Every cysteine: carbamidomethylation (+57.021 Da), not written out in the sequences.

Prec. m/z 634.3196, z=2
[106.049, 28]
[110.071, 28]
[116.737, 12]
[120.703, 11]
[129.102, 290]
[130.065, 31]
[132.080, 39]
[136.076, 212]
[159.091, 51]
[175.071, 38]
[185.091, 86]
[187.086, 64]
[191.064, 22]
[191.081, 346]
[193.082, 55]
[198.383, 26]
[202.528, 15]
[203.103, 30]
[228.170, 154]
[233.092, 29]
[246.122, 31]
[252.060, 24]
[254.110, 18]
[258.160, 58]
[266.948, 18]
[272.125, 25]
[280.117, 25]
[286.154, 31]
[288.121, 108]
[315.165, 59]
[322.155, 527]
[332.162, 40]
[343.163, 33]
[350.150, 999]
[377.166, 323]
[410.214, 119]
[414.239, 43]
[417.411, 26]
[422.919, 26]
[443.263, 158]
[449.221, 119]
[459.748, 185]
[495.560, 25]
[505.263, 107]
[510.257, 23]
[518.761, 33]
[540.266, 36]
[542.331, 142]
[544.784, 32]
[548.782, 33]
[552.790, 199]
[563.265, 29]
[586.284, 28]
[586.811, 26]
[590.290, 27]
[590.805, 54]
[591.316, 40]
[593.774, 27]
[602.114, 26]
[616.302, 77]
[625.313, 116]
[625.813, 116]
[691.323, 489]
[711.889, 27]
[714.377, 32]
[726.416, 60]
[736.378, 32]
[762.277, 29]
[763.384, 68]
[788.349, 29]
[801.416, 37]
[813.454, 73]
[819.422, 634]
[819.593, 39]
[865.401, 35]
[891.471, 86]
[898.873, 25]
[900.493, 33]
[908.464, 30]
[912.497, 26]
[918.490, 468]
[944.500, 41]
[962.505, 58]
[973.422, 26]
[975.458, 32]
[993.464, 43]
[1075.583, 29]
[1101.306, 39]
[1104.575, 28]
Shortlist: {"YWVKGEKPSSS": "high, 99%"}
Theoretical neutral mass: 1266.6245 Da | Error: +0.2 ppm | Intensity explained: 68% | Bonds covered: 9 of 10 | Residues the ladder does not order: G5-E6
Fragment assignments: 106.05 (y1); 136.08 (immonium Y); 159.09 (immonium W); 175.07 (y2-H2O); 185.09 (internal PS); 193.08 (y2); 228.17 (internal VK); 258.16 (internal WV-CO); 272.13 (internal PSS); 280.12 (y3); 286.15 (internal WV); 315.17 (internal KGE); 322.16 (a2); 350.15 (b2); 377.17 (y4); 410.21 (y8^2); 443.26 (internal KGEK); 449.22 (b3); 459.75 (y9^2); 505.26 (y5); 552.79 (y10^2); 616.30 (y6-H2O); 625.31 (precursor-H2O^2); 625.81 (precursor-NH3^2); 691.32 (y7); 763.38 (b6); 801.42 (y8-H2O); 819.42 (y8); 891.47 (b7); 918.49 (y9); 1104.58 (y10)

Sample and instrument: Sample details: run type: standard. For these spectra the fragmentation method was HCD. The peptides are synthetic standards.